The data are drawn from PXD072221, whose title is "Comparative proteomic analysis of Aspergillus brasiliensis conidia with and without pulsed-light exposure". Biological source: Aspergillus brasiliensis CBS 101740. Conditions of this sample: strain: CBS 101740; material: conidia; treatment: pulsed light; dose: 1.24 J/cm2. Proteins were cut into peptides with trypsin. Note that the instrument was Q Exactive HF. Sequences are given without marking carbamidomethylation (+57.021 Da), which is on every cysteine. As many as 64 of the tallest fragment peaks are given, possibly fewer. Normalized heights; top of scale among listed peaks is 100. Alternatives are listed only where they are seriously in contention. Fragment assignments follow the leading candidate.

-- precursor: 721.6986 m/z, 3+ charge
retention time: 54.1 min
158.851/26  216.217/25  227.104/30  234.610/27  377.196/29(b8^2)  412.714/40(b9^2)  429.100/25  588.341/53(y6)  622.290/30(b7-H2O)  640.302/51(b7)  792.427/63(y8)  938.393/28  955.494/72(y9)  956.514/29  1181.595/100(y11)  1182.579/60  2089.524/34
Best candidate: HAGVSSTIAASPEYGFGALTAR (90%)
Modified residues: none
Molecular formula: C95H147N27O31
Cleavages seen: 7 of 21
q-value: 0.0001
Taxon: Aspergillus brasiliensis
Precursor neutral mass: 2162.074 Da
Order taken from the database: H1-T7, A10-S11, P12-E13, G15-F16, G17-R22